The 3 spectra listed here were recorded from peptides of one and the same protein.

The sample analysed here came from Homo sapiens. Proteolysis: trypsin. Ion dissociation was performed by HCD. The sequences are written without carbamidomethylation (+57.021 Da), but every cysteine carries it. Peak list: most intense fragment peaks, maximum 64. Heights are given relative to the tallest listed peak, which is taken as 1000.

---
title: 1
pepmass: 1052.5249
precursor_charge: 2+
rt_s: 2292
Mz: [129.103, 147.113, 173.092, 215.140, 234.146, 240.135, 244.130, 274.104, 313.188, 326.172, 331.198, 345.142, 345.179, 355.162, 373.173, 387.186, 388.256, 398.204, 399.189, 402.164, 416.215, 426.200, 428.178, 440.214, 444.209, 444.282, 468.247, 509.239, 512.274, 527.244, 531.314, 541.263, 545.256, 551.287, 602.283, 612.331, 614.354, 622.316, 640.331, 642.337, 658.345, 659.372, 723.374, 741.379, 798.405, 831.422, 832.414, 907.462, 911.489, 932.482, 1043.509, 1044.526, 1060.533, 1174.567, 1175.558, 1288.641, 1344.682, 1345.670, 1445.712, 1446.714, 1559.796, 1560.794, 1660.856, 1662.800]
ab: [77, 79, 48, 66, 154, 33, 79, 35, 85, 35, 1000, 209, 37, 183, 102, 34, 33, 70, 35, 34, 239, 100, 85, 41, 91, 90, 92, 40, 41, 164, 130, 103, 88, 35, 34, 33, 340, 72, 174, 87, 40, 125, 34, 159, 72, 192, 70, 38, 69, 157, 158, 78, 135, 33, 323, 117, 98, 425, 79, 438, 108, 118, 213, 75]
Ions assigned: 331.198 [y3], 1446.714 [y14], 1345.670 [y13], 1175.558 [y11], 416.215 [a5], 1660.856 [y16], 345.142 [b4], 831.422 [y8], 640.331 [b7-H2O], 527.244 [b6-H2O], 741.379 [b8-H2O], 1043.509 [precursor-H2O 2+], 932.482 [y9], 234.146 [y2], 1060.533 [y10], 531.314 [y5], 659.372 [y6], 1560.794 [y15 13C], 1288.641 [y12], 1559.796 [y15], 373.173 [TDGV internal], 426.200 [b5-H2O], 444.209 [b5], 444.282 [y4], 545.256 [b6], 313.188 [y3-H2O], 147.113 [y1], 1044.526 [b11], 129.103 [y1-H2O], 798.405 [b9-H2O], 911.489 [b10-H2O], 215.140 [TL internal], 173.092 [b2], 658.345 [b7], 274.104 [TDG internal], 402.164 [N[Deamidated]QTG internal], 387.186 [TGIN[Deamidated] internal]
Possible peptides:
1. ATDGVTLTGIN[Deamidated]QTGDQSLPSK - 99%

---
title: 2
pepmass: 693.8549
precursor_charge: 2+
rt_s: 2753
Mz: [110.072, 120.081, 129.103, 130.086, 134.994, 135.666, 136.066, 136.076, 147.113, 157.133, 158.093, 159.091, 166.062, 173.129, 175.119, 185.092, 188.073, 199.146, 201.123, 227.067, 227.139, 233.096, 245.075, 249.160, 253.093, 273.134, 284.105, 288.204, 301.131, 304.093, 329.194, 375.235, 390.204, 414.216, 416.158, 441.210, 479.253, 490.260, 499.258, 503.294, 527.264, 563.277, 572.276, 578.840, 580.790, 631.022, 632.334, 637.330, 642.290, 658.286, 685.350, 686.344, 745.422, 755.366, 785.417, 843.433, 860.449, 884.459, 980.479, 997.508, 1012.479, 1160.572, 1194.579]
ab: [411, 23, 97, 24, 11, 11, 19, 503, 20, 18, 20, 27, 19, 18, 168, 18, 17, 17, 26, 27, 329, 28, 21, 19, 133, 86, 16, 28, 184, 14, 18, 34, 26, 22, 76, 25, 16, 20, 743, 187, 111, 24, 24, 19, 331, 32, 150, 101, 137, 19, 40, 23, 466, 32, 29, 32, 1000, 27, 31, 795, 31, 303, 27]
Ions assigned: 860.449 [y7], 997.508 [y8], 499.258 [y8 2+], 136.076 [imm. Y], 745.422 [y6], 110.072 [imm. H], 580.790 [y9 2+], 227.139 [b2], 1160.572 [y9], 503.294 [y4], 301.131 [YH internal], 175.119 [y1], 632.334 [y5], 642.290 [b5], 253.093 [HD internal], 527.264 [b4], 637.330 [y10 2+], 273.134 [YH-CO internal], 416.158 [YHD internal], 375.235 [y3], 980.479 [y8-NH3], 1012.479 [b8], 288.204 [y2], 1194.579 [b10-H2O], 201.123 [SI internal], 390.204 [b3], 572.276 [y9-NH3 2+], 414.216 [IYH internal], 158.093 [y1-NH3], 173.129 [SI-CO internal], 199.146 [a2]
Possible peptides:
1. [Acetyl]-AIYHDLEQSIR - 99%

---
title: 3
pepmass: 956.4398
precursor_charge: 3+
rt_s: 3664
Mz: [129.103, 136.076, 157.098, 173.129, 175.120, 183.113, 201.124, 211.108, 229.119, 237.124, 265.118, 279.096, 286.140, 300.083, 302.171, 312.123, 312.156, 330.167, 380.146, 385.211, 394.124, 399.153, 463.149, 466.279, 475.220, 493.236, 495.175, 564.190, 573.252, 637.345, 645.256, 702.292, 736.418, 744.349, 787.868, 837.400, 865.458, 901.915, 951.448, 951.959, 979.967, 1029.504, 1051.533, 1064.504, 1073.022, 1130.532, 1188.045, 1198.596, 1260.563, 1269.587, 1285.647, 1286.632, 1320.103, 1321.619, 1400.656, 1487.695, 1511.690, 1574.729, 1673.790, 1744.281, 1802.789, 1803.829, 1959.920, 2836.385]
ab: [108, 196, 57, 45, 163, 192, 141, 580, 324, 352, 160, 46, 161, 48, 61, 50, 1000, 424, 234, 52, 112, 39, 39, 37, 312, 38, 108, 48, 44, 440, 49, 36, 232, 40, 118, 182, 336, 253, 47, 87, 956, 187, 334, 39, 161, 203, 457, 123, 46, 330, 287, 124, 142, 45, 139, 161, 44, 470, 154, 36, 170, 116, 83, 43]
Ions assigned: 312.156 [b3-H2O], 979.967 [y17 2+], 211.108 [b2-H2O], 1574.729 [y13], 1188.045 [y21 2+], 637.345 [y5], 330.167 [b3], 237.124 [TY-CO internal], 865.458 [y7], 1051.533 [y8], 1269.587 [y22 2+], 229.119 [b2], 475.220 [b4-H2O], 1285.647 [y10], 901.915 [y15 2+], 380.146 [TYD internal], 736.418 [y6], 1130.532 [y20 2+], 136.076 [imm. Y], 1029.504 [y18 2+], 837.400 [y14 2+], 175.120 [y1], 1487.695 [y12], 286.140 [GVE internal], 1073.022 [y19 2+], 265.118 [TY internal], 1673.790 [y14], 1320.103 [y23 2+], 201.124 [a2], 1400.656 [y11], 1198.596 [y9], 787.868 [y13 2+], 394.124 [YDD internal], 495.175 [TYDD internal], 129.103 [VG-CO internal], 302.171 [a3], 157.098 [VG internal], 385.211 [VGVE internal], 951.448 [y16 2+], 279.096 [YD internal], 1260.563 [y22-H2O 2+], 744.349 [y12 2+], 1064.504 [y19-NH3 2+], 493.236 [b4], 466.279 [y3]
Possible peptides:
1. [Acetyl]-SVTYDDSVGVEVSSDSFWEVGNYKR - 99%

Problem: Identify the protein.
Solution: Protein kinase C and casein kinase substrate in neurons protein 2 (PACSIN2, Q9UNF0).

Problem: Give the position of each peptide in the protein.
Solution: SVTYDDSVGVEVSSDSFWEVGNYKR (2-26), AIYHDLEQSIR (265-275), ATDGVTLTGINQTGDQSLPSK (320-340).

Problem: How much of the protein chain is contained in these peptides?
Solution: The peptides cover 57 of the 486 residues, i.e. 12%.